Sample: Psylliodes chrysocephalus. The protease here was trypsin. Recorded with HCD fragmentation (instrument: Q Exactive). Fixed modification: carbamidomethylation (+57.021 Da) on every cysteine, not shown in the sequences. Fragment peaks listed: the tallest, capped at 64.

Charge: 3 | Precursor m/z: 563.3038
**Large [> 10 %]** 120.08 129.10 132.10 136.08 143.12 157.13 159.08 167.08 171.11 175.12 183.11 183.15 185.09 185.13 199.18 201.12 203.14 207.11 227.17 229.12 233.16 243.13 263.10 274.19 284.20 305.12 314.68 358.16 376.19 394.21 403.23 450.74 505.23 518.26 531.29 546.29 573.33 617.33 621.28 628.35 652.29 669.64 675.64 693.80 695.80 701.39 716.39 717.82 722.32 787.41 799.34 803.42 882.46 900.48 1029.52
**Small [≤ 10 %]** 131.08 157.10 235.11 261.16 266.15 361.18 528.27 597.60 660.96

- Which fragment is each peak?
  175.12  y1 +R
274.19  y2 +V
403.23  y3 +E
518.26  y4 +D
617.33  y5 +V
716.39  y6 +V
803.42  y7 +S
900.48  y8 +P
450.74  y8^2
1029.52  y9 +E
171.11  b2 +AV
284.20  b3 +I
546.29  b5 +FD
882.46  y8-H2O
143.12  a2
157.10  PS-CO internal
167.08  PS-H2O internal
185.09  PS internal
201.12  DL-CO internal
229.12  DL internal
233.16  IF-CO internal
235.11  FD-CO internal
243.13  LE internal
261.16  IF internal
263.10  FD internal
358.16  DLE internal
376.19  IFD internal
505.23  FDLE internal
120.08  imm F

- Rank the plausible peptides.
  AVIFDLEPSVVDEVR (prob. 99%)

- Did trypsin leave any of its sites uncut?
  No missed sites.